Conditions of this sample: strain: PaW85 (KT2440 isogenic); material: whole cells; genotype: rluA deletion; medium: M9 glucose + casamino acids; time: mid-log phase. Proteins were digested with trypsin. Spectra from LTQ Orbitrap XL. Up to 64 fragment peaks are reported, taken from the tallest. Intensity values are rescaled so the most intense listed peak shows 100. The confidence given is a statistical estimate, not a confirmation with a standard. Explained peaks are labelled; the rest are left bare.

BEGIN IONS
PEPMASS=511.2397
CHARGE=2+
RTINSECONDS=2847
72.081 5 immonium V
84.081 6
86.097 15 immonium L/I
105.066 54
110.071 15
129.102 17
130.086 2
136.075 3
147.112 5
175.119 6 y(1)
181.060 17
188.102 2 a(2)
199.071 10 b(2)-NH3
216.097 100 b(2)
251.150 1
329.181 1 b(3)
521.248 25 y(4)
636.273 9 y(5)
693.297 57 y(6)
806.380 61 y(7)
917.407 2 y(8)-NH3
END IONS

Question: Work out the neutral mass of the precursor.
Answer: 1020.465 Da; that is (m/z − 1.00728) times 2.

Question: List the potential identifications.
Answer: SQLGDSVC(cam)R [very high]

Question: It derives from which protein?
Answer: Quorum-sensing-regulated virulence factor (PP_1633, Q88ME0), residues 87 to 95.

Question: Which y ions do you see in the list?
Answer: y1, y4, y5, y6 and y7.

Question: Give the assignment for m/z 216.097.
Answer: m/z 216.097 is assigned as b(2), that is, the first 2 residues (SQ), charge 1+.